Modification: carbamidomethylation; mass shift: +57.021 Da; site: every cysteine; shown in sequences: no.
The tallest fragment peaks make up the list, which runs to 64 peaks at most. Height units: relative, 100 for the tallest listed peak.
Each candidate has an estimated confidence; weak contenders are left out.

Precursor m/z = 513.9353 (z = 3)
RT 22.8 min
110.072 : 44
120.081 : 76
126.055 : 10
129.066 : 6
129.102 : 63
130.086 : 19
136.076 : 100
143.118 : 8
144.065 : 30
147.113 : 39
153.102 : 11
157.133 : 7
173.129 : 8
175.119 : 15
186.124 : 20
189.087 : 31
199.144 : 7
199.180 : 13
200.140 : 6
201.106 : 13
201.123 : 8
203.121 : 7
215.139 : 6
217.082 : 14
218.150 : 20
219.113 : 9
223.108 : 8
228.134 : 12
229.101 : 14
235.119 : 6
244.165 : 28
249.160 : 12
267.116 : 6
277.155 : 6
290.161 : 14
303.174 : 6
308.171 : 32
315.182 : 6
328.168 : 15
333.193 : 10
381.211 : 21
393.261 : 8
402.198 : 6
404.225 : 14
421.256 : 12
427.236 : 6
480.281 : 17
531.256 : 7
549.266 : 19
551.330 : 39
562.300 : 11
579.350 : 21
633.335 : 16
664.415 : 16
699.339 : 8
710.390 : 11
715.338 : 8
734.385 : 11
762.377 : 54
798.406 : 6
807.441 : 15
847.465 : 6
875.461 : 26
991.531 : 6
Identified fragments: 147.113: y1+ +K; 218.150: y2+ +A; 381.211: y3+ +Y; 480.281: y4+ +V; 579.350: y5+ +V; 710.390: y6+ +M; 807.441: y7+ +P; 404.225: y7++; 991.531: y9+ +PS; 217.082: b2+ +DT; 402.198: b4+ +GK; 549.266: b5+ +F; 129.102: y1-H2O+; 130.086: y1-NH3+; 200.140: y2-H2O+; 201.123: y2-NH3+; 531.256: b5-H2O+; 715.338: b7-H2O+; 189.087: a2+; 328.168: int PMV; 333.193: int GKF; 427.236: int PMVV; 120.081: imm. F; 136.076: imm. Y
Candidates: {"DTGKFPSPMVVYAK": "99%"}
Mods: none
Elemental formula: C71H110N16O20S
Calculated mass: 1538.7803 Da
Precursor mass error: +2.4 ppm
Bond coverage: 10 of 13
Order not fixed by the main ion series: D1-T2, G3-K4, P6-S7
Apparently also in the isolation window: YRELAELIGLHPK (3+, m/z 513.63): 244.165: y2+; 551.330: y5+; 562.300: b4+; 633.335: b5+; 664.415: y6+; 762.377: b6+; 875.461: b7+

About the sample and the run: The digesting enzyme was trypsin. Run on Q Exactive, fragmented with HCD.